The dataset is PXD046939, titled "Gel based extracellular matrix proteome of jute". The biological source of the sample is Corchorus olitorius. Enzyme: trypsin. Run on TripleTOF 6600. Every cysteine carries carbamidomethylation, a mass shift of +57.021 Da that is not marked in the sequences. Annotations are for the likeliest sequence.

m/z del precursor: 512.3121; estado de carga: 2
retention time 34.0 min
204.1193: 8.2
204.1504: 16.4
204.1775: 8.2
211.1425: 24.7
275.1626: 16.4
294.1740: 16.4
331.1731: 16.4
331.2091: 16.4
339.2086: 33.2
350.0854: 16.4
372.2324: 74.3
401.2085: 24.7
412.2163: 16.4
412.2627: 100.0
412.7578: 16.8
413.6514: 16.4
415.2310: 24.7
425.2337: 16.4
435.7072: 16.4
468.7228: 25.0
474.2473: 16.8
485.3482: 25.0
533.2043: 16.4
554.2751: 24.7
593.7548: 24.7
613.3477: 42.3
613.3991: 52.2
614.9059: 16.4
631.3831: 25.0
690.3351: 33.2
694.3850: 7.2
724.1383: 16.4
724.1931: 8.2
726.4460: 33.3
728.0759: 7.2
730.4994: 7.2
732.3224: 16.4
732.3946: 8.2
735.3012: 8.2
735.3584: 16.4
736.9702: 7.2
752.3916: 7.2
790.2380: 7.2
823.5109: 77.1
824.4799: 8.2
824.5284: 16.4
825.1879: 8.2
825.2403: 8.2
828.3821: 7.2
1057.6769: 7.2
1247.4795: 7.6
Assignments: 412.2627: y8^2+, 823.5109: y8, 372.2324: y4, 613.3477: y6, 726.4460: y7, 339.2086: PIQ internal, 412.7578: y8^2+ isotope, 275.1626: y3, 824.5284: y8 isotope
Peptide matches:
1. SIPIQIPAGK (99%)
Mods: none
Calculated monoisotopic mass: 1022.6124 Da
Mass error: -2.7 ppm
Bond coverage: 5 of 9
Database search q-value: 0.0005
Source protein: CTLH domain-containing protein (COLO4_03799, A0A1R3KWI8)
Location: 782-791
Species: Corchorus olitorius
Observed mass: 1022.610 Da
Order taken from the database: S1-I2, Q5-I6, A8-K10